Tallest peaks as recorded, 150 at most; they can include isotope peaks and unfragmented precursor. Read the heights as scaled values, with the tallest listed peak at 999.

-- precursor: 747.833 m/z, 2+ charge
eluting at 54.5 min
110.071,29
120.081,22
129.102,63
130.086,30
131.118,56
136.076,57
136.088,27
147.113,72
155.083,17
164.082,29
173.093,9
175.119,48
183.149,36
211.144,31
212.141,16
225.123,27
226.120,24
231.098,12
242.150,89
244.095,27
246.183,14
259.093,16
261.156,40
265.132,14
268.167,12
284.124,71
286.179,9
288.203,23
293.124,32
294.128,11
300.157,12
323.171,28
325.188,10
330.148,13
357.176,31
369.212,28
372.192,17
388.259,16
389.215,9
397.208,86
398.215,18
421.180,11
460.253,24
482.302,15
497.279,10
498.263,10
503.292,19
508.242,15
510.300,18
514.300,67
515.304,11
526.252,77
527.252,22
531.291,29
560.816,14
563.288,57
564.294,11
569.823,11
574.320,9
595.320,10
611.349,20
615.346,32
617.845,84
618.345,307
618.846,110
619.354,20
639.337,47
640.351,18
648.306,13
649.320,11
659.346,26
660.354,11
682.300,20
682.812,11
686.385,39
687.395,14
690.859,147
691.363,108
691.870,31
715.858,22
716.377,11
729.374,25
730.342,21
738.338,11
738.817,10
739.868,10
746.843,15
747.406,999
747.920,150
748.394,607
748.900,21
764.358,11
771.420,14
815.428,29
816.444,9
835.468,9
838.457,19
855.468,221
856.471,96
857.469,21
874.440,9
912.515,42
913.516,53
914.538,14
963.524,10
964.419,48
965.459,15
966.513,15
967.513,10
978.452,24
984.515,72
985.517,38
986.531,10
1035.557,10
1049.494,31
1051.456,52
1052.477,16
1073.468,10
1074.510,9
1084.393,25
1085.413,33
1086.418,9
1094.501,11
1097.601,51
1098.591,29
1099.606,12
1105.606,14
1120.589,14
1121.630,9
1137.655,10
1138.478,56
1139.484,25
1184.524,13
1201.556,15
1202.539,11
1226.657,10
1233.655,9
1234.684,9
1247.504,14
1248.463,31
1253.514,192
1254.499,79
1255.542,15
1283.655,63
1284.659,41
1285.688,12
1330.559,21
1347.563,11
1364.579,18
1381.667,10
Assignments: 175.119 = y1 +R, 288.203 = y2 +L, 514.300 = y4 +PE, 615.346 = y5 +T, 686.385 = y6 +A, 815.428 = y7 +E, 964.419 = y8 +C[Methylthio], 1051.456 = y9 +S, 1138.478 = y10 +S, 1253.514 = y11 +D, 242.150 = b2 +IQ, 357.176 = b3 +D, 497.279 = y4-NH3, 225.123 = b2-NH3, 738.817 = precursor-H2O^2, 515.304 = y4 13C, 687.395 = y6 13C, 1139.484 = y10 13C
Peptide: IQDSSC[Methylthio]EATPELR
Estimated probability: 99%
Close rivals: none in contention
Molecular formula: C59H99N17O24S2
Explained intensity: 13%
Residues the ladder does not order: I1-Q2, P10-E11
Probably co-isolated: LPGELEPVQAAQNK/2 at m/z 747.40, with 147.113 = y1, 211.144 = b2, 261.156 = y2, 268.167 = b3, 389.215 = y3, 397.208 = b4, 460.253 = y4, 531.291 = y5, 639.337 = b6, 659.346 = y6, 855.468 = y8, 984.515 = y9, 1097.601 = y10, 1233.655 = b12, 1283.655 = y12

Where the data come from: The sample originates from Rattus norvegicus. Experimental condition: strain: BXH6 recombinant inbred; material: liver; genotype: Tuft1 nonsense mutant. Protease for the digest: trypsin. Fragmentation by HCD; spectra measured on Orbitrap Exploris 480.